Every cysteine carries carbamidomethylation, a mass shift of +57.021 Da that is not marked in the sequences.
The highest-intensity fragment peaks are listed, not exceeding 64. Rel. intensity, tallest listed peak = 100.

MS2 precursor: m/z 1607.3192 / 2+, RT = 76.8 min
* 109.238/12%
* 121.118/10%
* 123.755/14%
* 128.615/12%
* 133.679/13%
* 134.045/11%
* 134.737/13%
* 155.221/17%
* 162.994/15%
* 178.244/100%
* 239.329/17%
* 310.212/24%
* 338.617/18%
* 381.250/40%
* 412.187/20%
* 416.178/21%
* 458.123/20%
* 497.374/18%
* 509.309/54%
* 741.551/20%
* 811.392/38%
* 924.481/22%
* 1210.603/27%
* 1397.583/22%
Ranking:
#1 [Delta:H(2)C(2)]-IGLAAGLEAEYQVSDIFSLSAGAIYSQQGTK - possible
Fragment assignments: 811.392 -> y7, 924.481 -> y8, 1210.603 -> y12, 310.212 -> b3, 381.250 -> b4, 509.309 -> b6

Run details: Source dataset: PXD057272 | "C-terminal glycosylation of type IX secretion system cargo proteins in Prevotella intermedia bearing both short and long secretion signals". The sample was sourced from Prevotella intermedia ATCC 25611 = DSM 20706. Recorded for this sample: strain: ATCC 25611; medium: brain-heart infusion and tryptic soy broth with hemin, vitamin K and cysteine; time: 24 h growth. The peptides come from proteins digested with trypsin. Instrument = Orbitrap Fusion Lumos.